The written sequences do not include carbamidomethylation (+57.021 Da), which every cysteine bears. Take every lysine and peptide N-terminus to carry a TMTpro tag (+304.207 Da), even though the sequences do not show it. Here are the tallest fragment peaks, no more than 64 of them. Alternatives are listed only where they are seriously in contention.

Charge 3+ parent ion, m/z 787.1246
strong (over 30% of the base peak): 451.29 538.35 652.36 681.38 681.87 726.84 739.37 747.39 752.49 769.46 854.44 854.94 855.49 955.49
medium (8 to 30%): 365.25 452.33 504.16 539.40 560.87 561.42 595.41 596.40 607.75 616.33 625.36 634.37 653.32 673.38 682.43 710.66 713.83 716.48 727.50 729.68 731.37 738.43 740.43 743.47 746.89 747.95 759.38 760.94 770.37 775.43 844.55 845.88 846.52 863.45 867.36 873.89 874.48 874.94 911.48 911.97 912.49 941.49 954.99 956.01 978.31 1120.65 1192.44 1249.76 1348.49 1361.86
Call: LVVIDYLQLMQSGGSK
How sure: 0.99
Elemental formula: C94[13C]14H181N21[15N]4O30S
Monoisotopic mass: 2358.3478 Da
Mass error: +1.8 ppm
Bond coverage: 10 of 15
Precursor neutral mass: 2358.352 Da
Residues the ladder does not order: L1-D5, Y6-L7
Matched peaks:
* 854.94 = b12^2
* 681.87 = b9^2
* 451.29 = y1
* 652.36 = y4
* 747.39 = b10^2
* 739.37 = y5
* 538.35 = y2
* 955.49 = b15^2
* 911.97 = b14^2
* 595.41 = y3
* 653.32 = y4 13C
* 625.36 = b8^2
* 634.37 = y4-H2O
* 452.33 = y1 13C
* 867.36 = y6
* 844.55 = b5
* 596.40 = y3 13C
* 1120.65 = b7
* 539.40 = y2 13C
* 740.43 = y5 13C
* 1361.86 = b9

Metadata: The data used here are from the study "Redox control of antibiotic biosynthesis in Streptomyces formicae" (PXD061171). The sample comes from Streptomyces formicae. Experimental condition: material: whole-cell biomass; medium: SFM agar; time: 5 days growth. Protease for the digest: trypsin. Acquired on Orbitrap Eclipse with CID. Expect fragment mass errors of up to 0.5 m/z.